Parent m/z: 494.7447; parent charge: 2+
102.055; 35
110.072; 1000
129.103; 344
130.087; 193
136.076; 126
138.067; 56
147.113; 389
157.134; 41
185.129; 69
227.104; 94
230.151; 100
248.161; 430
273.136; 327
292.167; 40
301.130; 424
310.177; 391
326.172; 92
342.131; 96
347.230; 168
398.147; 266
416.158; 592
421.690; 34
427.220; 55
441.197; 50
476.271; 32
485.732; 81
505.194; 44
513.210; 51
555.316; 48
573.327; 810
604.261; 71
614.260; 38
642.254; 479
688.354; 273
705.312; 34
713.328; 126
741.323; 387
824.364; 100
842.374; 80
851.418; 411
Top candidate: HYDPEVTK [0.99]
Elemental formula: C44H65N11O15
Calculated monoisotopic mass: 987.4662 Da
Cleavages seen: 7 of 7
Protein match: endopeptidase La (DVU_1472, Q72C12)
Location: 446-453
Neutral mass: 987.475 Da
Residues whose order the peaks leave open: none
Matched peaks: 102.055 imm(E); 110.072 imm(H); 129.103 y1-H2O; 130.087 y1-NH3; 136.076 imm(Y); 147.113 y1; 227.104 internal PE; 230.151 y2-H2O; 248.161 y2; 273.136 a2; 301.130 b2; 326.172 internal PEV; 342.131 internal DPE; 347.230 y3; 398.147 b3-H2O; 416.158 b3; 421.690 b7(2+); 427.220 internal PEVT; 441.197 internal DPEV; 476.271 y4; 485.732 prec-H2O(2+); 505.194 internal YDPE; 513.210 b4; 555.316 y5-H2O; 573.327 y5; 614.260 a5; 642.254 b5; 688.354 y6; 713.328 a6; 741.323 b6; 824.364 b7-H2O; 842.374 b7; 851.418 y7

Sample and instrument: Organisms in this study: Nitratidesulfovibrio vulgaris str. Hildenborough and Methanococcus maripaludis S2. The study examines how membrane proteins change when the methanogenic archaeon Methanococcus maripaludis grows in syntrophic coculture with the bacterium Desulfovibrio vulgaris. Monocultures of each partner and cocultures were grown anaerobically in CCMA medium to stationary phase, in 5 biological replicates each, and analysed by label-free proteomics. Experimental condition: material: whole cells; medium: CCMA medium, anaerobic, 37 °C; time: stationary phase. Digestion enzyme: trypsin. MS/MS on Orbitrap Exploris 480, fragmentation by HCD.